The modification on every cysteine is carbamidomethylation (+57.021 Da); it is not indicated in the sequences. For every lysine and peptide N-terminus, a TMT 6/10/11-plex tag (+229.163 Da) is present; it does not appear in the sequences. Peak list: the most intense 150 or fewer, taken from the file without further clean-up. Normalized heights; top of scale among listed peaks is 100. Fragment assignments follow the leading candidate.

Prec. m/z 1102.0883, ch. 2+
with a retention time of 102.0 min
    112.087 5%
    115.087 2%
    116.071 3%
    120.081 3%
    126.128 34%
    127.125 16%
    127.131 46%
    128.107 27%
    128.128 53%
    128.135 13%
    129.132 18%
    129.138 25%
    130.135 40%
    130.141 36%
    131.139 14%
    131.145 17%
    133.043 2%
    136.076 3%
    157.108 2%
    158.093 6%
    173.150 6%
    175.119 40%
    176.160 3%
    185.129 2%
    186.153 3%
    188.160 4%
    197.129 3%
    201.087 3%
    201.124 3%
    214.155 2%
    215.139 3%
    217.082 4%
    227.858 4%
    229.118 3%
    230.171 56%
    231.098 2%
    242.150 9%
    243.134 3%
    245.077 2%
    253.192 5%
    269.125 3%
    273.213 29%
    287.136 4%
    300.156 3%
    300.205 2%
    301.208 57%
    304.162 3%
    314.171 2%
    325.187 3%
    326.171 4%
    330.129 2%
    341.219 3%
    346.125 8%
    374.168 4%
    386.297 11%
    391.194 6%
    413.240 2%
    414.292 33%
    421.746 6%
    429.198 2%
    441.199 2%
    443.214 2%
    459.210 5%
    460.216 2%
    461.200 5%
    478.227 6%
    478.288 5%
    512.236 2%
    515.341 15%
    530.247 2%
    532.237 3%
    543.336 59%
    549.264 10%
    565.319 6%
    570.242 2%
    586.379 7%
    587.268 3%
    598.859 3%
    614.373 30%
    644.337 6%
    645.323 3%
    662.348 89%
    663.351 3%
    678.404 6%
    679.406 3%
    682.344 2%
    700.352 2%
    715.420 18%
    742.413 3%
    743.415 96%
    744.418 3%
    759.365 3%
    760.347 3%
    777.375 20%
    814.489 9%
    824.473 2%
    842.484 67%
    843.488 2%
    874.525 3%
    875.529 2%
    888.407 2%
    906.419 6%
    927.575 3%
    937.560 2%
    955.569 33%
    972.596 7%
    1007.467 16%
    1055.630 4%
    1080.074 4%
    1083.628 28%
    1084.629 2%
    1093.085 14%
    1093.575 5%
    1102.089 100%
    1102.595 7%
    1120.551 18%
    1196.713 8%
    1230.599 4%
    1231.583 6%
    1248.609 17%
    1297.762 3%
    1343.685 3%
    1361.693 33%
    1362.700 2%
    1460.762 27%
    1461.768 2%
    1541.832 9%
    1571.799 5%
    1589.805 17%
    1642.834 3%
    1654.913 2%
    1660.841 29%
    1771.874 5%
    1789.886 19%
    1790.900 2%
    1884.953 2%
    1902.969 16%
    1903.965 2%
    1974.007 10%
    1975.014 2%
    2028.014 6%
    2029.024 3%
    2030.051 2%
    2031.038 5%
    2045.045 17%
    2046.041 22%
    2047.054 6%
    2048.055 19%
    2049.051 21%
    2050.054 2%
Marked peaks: Imm-R-NH3 (112.087), tag reporter (126.128), tag reporter (127.125), tag reporter (127.131), tag reporter (128.128), tag reporter (128.135), tag reporter (129.132), tag reporter (129.138), tag reporter (130.135), tag reporter (130.141), tag reporter (131.139), tag reporter (131.145), y1-H2O (157.108), y1-NH3 (158.093), y1 (175.119), int LA (185.129), int LT-H2O (197.129), int EA (201.087), int EV-CO (201.124), int LQ-CO (214.155), int LT (215.139), int SE (217.082), int EV (229.118), cleaved tag (230.171), int TE (231.098), int LQ (242.150), int LE (243.134), int ED (245.077), a1 (273.213), y2-NH3 (287.136), int AEV (300.156), b1 (301.208), y2 (304.162), int LEA (314.171), int EAE (330.129), int VLQ (341.219), int TED (346.125), y3-NH3 (374.168), a2 (386.297), y3 (391.194), int AEVL (413.240), b2 (414.292), int EAEV (429.198), int LEAE (443.214), int LTED (459.210), y4-H2O (460.216), y4-NH3 (461.200), y4 (478.227), a3 (515.341), y5-NH3 (532.237), b3 (543.336), y5 (549.264), a4 (586.379), b4 (614.373), y6-H2O (644.337), y6-NH3 (645.323), y6 (662.348), y6 M+1 (663.351), a5 (715.420), b5 (743.415), b5 M+1 (744.418), y7-H2O (759.365), y7-NH3 (760.347), y7 (777.375), a6 (814.489), b6-H2O (824.473), b6 (842.484), b6 M+1 (843.488), y8-H2O (888.407), y8 (906.419), a7 (927.575), b7-H2O (937.560), b7 (955.569), y9 (1007.467), a8 (1055.630), b8 (1083.628), b8 M+1 (1084.629), prec-H2O++ (1093.085), prec++ (1102.089), prec++ M+1 (1102.595), y10 (1120.551), b9 (1196.713), y11-H2O (1230.599), y11-NH3 (1231.583), y11 (1248.609), b10 (1297.762), y12-H2O (1343.685), y12 (1361.693), y12 M+1 (1362.700), y13 (1460.762), y13 M+1 (1461.768), b12 (1541.832), y14-H2O (1571.799), y14 (1589.805), y15-H2O (1642.834), b13 (1654.913), y15 (1660.841), y16-H2O (1771.874), y16 (1789.886), y16 M+1 (1790.900), y17-H2O (1884.953), y17 (1902.969), y17 M+1 (1903.965)
Matches:
* ALEAEVLQLTEDLASSER - 99%
Mods: only the fixed ones
Formula: C91[13C]4H160N23[15N]O35
Monoisotopic mass: 2202.1582 Da
Error: +1.7 ppm
Cleavages seen: 17 of 17
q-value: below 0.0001
Measured neutral mass: 2202.162 Da
Order not fixed by the main ion series: none

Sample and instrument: The sample material stems from Drosophila melanogaster. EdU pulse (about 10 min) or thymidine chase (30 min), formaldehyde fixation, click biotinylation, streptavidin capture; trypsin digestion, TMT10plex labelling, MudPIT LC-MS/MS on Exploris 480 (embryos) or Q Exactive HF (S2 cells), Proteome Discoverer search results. The sample: extract: iPOND streptavidin pull-down of EdU-labelled nascent chromatin; multiplexed conditions: EdU pulse and thymidine chase replicates. Proteins were proteolysed with trypsin. Dissociation method: HCD.